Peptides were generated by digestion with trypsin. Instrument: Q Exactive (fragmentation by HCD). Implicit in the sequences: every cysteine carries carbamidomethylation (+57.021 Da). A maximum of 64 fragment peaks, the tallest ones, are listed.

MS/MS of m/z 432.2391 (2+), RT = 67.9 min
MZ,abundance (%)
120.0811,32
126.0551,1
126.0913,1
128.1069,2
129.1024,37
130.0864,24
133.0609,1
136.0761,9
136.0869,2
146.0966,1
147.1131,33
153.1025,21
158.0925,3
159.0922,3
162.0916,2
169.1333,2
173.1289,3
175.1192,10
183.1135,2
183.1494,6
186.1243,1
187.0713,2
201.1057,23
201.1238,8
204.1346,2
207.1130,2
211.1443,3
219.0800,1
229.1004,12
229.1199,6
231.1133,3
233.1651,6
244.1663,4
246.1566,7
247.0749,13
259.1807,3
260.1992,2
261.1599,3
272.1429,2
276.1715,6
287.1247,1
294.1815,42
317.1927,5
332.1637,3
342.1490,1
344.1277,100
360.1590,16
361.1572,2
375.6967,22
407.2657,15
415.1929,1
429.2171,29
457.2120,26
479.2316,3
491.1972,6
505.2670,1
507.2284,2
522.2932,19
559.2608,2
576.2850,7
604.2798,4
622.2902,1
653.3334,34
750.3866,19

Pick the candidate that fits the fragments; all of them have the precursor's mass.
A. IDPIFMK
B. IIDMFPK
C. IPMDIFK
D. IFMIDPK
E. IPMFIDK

Answer C: IPMDIFK. In terms of matched b and y ions, the counts are 4 for A, 4 for B, 9 for C, 5 for D and 6 for E.

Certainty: secure, 99%
Annotated peaks: 120.0811 is Imm-F | 129.1024 is y1-H2O | 130.0864 is y1-NH3 | 147.1131 is y1 | 183.1494 is a2 | 201.1057 is PM-CO internal | 201.1238 is DI-CO internal | 211.1443 is b2 | 219.0800 is MD-CO internal | 229.1004 is PM internal | 229.1199 is DI internal | 233.1651 is IF-CO internal | 247.0749 is MD internal | 261.1599 is IF internal | 276.1715 is y2-H2O | 294.1815 is y2 | 344.1277 is PMD internal | 360.1590 is MDI internal | 375.6967 is y6 2+ | 407.2657 is y3 | 429.2171 is a4 | 457.2120 is b4 | 505.2670 is y4-NH3 | 507.2284 is MDIF internal | 522.2932 is y4 | 604.2798 is PMDIF internal | 653.3334 is y5 | 750.3866 is y6